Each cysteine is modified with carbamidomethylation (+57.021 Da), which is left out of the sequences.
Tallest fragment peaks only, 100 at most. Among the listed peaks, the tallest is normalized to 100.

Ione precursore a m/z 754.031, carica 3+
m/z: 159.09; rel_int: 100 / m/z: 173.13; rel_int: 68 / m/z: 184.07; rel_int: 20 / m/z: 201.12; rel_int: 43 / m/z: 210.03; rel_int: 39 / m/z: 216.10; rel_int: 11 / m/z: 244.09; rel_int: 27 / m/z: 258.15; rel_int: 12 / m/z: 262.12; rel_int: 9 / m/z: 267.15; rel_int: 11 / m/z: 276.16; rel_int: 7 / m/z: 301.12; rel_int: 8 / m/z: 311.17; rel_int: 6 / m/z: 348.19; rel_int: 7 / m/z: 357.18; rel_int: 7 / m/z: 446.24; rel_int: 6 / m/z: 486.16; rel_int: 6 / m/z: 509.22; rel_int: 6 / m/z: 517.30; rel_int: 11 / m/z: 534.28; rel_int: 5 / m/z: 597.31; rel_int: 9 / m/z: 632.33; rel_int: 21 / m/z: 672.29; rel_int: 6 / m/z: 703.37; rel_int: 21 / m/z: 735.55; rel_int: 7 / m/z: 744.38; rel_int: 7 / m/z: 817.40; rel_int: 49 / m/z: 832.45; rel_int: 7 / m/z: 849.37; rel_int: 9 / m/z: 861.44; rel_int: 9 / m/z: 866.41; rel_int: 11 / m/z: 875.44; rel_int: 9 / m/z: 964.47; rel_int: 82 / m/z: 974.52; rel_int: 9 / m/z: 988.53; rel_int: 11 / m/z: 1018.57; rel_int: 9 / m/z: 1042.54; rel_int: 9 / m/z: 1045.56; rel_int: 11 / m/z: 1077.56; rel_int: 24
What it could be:
1. TVFFAGNEMWIFNADQIEK | 99%
Mods: none
Calculated mass: 2259.0670 Da
Share of listed intensity explained: 73%
Bond coverage: 10 of 18
Order taken from the database: T1-V2, F4-E8, M9-W10, Q16-I17, E18-K19
Labelled peaks:
159.09  W immonium
173.13  a2
201.12  b2
216.10  NE-CO internal
244.09  NE internal
258.15  y2-H2O
262.12  FN internal
276.16  y2
301.12  GNE internal
348.19  b3
357.18  DQI internal
446.24  IFNA internal
517.30  y4
632.33  y5
703.37  y6
817.40  y7
849.37  b8-NH3
866.41  b8
964.47  y8
1077.56  y9

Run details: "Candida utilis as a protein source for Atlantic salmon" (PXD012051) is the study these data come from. Species sampled: Salmo salar. Sample details: material: blood plasma. Digest: trypsin. MS used: Q Exactive.